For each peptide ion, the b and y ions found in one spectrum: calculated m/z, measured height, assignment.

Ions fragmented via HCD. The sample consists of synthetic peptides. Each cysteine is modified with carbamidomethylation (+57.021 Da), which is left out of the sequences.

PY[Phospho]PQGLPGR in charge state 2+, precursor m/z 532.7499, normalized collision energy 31
175.119, 0.09 = y_1
329.193, 0.15 = y_3
341.090, 0.64 = b_2
362.709, 0.14 = y_7++
484.223, 0.02 = y_8++
499.299, 0.11 = y_5
566.201, 0.01 = b_4
627.357, 0.05 = y_6
724.410, 1.00 = y_7
736.307, 0.04 = b_6
967.440, 0.10 = y_8

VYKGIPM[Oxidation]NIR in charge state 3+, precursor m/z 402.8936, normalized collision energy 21
175.119, 0.04 = y_1
263.139, 0.05 = b_2
288.203, 0.03 = y_2
323.671, 0.96 = y_5++
329.700, 0.04 = b_6++
391.234, 0.02 = b_3
402.246, 0.23 = y_3
448.255, 0.07 = b_4
472.771, 0.53 = y_8++
549.281, 0.10 = y_4
554.303, 1.00 = y_9++
561.340, 0.24 = b_5
646.334, 0.30 = y_5
816.440, 0.13 = y_7

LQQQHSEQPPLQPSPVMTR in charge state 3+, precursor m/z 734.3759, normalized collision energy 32
175.119, 0.06 = y_1
242.150, 0.07 = b_2
276.167, 0.02 = y_2
302.168, 0.04 = y_5++
345.684, 0.01 = y_6++
370.208, 0.01 = b_3
394.210, 0.05 = y_7++
407.207, 0.03 = y_3
426.204, 0.02 = b_7++
490.233, 0.12 = b_8++
498.267, 0.01 = b_4
506.276, 0.02 = y_4
538.760, 0.10 = b_9++
563.308, 0.01 = y_10++
587.286, 0.08 = b_10++
603.328, 0.16 = y_5
611.834, 0.46 = y_11++
635.326, 0.06 = b_5
643.828, 0.05 = b_11++
690.360, 0.06 = y_6
707.857, 0.02 = b_12++
722.358, 0.03 = b_6
787.413, 1.00 = y_7
851.401, 0.08 = b_7
915.472, 0.14 = y_8
916.460, 0.07 = y_16++
979.459, 0.46 = b_8
1028.556, 0.05 = y_9
1076.512, 0.02 = b_9
1125.609, 0.09 = y_10
1222.661, 0.03 = y_11
1286.649, 0.05 = b_11
1414.707, 0.01 = b_12

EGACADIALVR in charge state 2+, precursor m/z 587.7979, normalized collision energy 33
175.119, 0.39 = y_1
187.071, 0.28 = b_2
258.108, 0.12 = b_3
274.187, 0.21 = y_2
387.271, 0.25 = y_3
418.139, 0.08 = b_4
458.309, 0.69 = y_4
459.247, 0.16 = y_8++
489.176, 0.02 = b_5
571.393, 0.56 = y_5
604.203, 0.02 = b_6
686.420, 0.99 = y_6
757.457, 1.00 = y_7
917.487, 0.44 = y_8
988.524, 0.07 = y_9
1045.546, 0.03 = y_10

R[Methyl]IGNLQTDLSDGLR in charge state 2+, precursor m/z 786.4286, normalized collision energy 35
175.119, 0.29 = y_1
345.224, 1.00 = y_3
455.272, 0.03 = b_4
460.251, 0.02 = y_4
660.367, 0.44 = y_6
797.463, 0.02 = b_7
876.442, 0.07 = y_8
912.490, 0.45 = b_8
1004.501, 0.03 = y_9
1025.574, 0.04 = b_9
1112.606, 0.04 = b_10
1117.585, 0.03 = y_10
1227.633, 0.61 = b_11
1284.654, 0.06 = b_12
1288.649, 0.11 = y_12
1397.738, 0.03 = b_13
1401.733, 0.03 = y_13

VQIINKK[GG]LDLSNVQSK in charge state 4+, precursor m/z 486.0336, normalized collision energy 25
147.113, 0.08 = y_1
228.134, 1.00 = b_2
231.140, 0.10 = y_4++
234.145, 0.25 = y_2
288.161, 0.06 = y_5++
331.677, 0.08 = y_6++
341.218, 0.27 = b_3
362.203, 0.54 = y_3
388.219, 0.07 = y_7++
427.263, 0.07 = b_10+++
454.302, 0.13 = b_4
456.273, 0.13 = b_11+++
461.272, 0.66 = y_4
494.288, 0.07 = b_12+++
526.335, 0.06 = b_8++
527.310, 0.07 = b_13+++
534.305, 0.10 = y_13+++
572.000, 0.30 = y_14+++
575.315, 0.94 = y_5
583.848, 0.25 = b_9++
614.686, 0.10 = y_15+++
623.344, 0.13 = y_10++
662.347, 0.60 = y_6
683.906, 0.07 = b_11++
687.391, 0.08 = y_11++
740.928, 0.24 = b_12++
744.412, 0.33 = y_12++
775.431, 0.11 = y_7
800.954, 0.20 = y_13++
890.458, 0.09 = y_8

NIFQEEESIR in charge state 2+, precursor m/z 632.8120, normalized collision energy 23
175.119, 0.04 = y_1
228.134, 0.50 = b_2
288.203, 0.02 = y_2
375.203, 0.13 = b_3
445.714, 0.02 = y_7++
503.261, 0.04 = b_4
504.278, 0.06 = y_4
519.249, 0.37 = y_8++
575.791, 0.05 = y_9++
632.304, 0.05 = b_5
633.320, 0.27 = y_5
761.346, 0.01 = b_6
762.363, 0.24 = y_6
890.421, 0.33 = y_7
1037.490, 1.00 = y_8